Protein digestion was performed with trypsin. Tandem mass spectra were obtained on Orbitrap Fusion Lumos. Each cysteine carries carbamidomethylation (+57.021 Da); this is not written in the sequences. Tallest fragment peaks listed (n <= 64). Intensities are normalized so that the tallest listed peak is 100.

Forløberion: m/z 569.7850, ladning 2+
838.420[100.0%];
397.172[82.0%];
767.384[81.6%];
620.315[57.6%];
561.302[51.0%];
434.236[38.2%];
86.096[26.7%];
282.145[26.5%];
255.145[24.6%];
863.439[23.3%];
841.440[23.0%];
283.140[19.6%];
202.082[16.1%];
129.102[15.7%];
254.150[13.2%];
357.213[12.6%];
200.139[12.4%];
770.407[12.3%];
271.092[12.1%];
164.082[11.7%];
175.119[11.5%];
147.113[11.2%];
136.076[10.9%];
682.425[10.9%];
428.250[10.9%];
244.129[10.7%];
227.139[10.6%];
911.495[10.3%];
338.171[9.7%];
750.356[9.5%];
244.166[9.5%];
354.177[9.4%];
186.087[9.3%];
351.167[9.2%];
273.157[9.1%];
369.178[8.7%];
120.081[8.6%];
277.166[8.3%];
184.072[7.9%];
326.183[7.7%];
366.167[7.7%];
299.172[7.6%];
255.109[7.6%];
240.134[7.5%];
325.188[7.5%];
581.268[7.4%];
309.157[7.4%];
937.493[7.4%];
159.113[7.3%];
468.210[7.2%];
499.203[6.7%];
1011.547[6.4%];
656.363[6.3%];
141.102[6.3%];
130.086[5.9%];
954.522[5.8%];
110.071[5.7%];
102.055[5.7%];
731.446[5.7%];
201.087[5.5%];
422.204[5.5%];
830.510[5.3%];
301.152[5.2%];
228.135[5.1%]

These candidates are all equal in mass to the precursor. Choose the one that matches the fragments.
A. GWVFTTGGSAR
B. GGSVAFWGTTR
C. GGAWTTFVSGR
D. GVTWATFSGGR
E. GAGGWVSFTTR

Which one? B, GGSVAFWGTTR. b and y ions that find a matching peak: 1 for A, 8 for B, 2 for C, 1 for D and 2 for E.

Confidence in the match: 99%
Fragment ions:
m/z 120.081: imm. F
m/z 175.119: y1
m/z 184.072: b3-H2O
m/z 202.082: b3
m/z 244.129: int(GSV)
m/z 273.157: a4
m/z 283.140: b4-H2O
m/z 301.152: b4
m/z 354.177: b5-H2O
m/z 434.236: y4
m/z 620.315: y5
m/z 750.356: y6-NH3
m/z 767.384: y6
m/z 838.420: y7
m/z 937.493: y8